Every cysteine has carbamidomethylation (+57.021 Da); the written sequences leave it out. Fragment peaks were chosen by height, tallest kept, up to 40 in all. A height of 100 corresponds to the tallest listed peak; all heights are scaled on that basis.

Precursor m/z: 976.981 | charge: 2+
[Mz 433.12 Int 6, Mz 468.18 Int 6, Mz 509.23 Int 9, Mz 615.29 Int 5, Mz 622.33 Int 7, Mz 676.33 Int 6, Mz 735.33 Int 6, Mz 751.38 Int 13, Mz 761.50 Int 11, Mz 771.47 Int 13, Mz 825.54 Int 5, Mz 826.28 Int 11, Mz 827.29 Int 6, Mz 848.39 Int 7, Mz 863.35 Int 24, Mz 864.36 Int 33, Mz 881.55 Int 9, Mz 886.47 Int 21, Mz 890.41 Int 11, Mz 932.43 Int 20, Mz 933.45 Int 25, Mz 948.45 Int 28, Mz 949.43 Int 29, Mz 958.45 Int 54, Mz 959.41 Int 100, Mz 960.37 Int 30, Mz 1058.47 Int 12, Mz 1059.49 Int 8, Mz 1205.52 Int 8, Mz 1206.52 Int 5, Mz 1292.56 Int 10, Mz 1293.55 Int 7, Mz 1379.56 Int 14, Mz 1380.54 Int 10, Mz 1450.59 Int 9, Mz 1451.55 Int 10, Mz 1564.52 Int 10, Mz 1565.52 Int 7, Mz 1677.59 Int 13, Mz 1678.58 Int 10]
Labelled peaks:
y5: 615.29
y6 +R: 771.47
y7 +D: 886.47
y9 +GD: 1058.47
y10 +F: 1205.52
y11 +S: 1292.56
y12 +S: 1379.56
y13 +A: 1450.59
y14++ +A: 761.50
y15++ +E: 826.28
y16++ +Q: 890.41
y17++ +S: 933.45
b14: 1451.55
b15 +L: 1564.52
b16 +I: 1677.59
y9 M+1: 1059.49
y10 M+1: 1206.52
y11 M+1: 1293.55
y12 M+1: 1380.54
b15 M+1: 1565.52
b16 M+1: 1678.58
What it could be:
#1 SSQEAASSFGDDRLLIEK (almost certain)
PTMs: none | Calculated mass: 1951.9487 Da | Share of listed intensity explained: 37% | Backbone bonds with an ion: 15 of 17 | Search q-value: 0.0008 | Protein match: Propionyl-CoA carboxylase alpha chain, mitochondrial (PCCA, P05165) | Precursor neutral mass: 1951.947 Da | Termini: one end was not made by the enzyme | Order not fixed by the main ion series: G10-D11, E17-K18

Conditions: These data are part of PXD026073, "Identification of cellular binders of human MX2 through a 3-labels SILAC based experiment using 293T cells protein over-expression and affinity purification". The sample was taken from Homo sapiens. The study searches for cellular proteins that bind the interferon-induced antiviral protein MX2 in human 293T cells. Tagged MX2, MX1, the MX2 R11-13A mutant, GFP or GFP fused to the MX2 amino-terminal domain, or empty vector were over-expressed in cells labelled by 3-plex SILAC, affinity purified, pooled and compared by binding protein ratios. Conditions of this sample: strain: 293T; material: cell lysate; extract: streptavidin affinity purification. Digestion: trypsin. The experiment used LTQ Orbitrap Velos as its mass spectrometer. Expect fragment mass errors of up to 0.5 m/z.